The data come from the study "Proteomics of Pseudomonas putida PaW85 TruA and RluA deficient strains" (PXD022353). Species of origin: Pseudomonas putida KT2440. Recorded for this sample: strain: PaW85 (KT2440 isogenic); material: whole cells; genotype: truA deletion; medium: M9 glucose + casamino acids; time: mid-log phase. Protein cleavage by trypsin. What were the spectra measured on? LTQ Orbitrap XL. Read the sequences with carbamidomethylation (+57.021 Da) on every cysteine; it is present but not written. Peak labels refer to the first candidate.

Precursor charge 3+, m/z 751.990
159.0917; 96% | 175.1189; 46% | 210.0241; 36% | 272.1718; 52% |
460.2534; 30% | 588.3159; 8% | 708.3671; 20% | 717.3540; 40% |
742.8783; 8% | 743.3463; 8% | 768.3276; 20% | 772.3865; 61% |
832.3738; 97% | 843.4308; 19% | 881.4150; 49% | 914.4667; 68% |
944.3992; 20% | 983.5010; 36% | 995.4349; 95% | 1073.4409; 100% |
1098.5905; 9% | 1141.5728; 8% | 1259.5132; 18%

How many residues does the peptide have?
The peptide is 19 residues long.

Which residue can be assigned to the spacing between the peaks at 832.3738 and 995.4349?
The spacing of 163.0611 matches tyrosine (Y), whose residue mass is 163.0633.

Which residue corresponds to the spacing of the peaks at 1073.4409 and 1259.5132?
Delta = 186.0723; match: tryptophan (W) (residue mass 186.0793).

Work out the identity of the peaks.
159.0917: imm W; 175.1189: y1; 460.2534: y4; 588.3159: y5; 717.3540: y6; 832.3738: y7; 944.3992: b9; 995.4349: y8; 1073.4409: b10; 1259.5132: b11

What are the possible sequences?
TDDRIGNGDEWYDEQAVDR (0.90)